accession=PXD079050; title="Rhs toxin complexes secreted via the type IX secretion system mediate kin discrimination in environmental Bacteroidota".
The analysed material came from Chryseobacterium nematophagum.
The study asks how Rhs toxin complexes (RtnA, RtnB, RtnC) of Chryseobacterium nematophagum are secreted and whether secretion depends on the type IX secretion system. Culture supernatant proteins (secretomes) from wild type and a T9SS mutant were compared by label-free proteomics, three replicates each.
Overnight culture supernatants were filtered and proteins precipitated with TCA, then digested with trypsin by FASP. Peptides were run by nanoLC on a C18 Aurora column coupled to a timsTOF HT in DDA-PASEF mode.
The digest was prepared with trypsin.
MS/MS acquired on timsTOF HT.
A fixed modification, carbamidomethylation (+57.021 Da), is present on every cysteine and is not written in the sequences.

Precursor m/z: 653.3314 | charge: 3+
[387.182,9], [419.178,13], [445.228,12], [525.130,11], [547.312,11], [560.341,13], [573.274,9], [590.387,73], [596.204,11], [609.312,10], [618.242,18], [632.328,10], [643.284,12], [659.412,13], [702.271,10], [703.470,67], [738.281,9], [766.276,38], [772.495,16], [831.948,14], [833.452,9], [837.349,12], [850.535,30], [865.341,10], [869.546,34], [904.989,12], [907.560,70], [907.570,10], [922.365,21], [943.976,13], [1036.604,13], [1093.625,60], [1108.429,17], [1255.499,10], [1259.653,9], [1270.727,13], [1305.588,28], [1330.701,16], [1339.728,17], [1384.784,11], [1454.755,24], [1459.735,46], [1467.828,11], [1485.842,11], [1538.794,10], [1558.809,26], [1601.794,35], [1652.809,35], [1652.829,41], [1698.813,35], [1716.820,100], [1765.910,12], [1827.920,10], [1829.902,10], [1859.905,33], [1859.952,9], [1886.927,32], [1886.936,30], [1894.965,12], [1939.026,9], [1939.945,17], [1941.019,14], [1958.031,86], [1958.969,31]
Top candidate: AGIDM(ox)DM(ox)VGEGFLTTLKK, probability 99%
Mods: oxidation on M5 and oxidation on M7; Calculated monoisotopic mass: 1956.9537 Da; Error: +9.6 ppm; Share of listed intensity explained: 51%; Cleavages seen: 13 of 17; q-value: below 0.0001; Organism: Chryseobacterium nematophagum; Precursor neutral mass: 1956.972 Da
Interpreted peaks:
525.130 → internal DM(ox)DM(ox)
547.312 → y10++
590.387 → y5
703.470 → y6
738.281 → a7
766.276 → b7
837.349 → a8
850.535 → y7
865.341 → b8
907.560 → y8
922.365 → b9
1036.604 → y9
1093.625 → y10
1108.429 → b11
1255.499 → b12
1339.728 → y12
1454.755 → y13
1601.794 → y14
1652.829 → y15-CH4SO
1698.813 → y15-H2O
1716.820 → y15
1765.910 → y16-CH4SO
1829.902 → y16
1886.927 → y17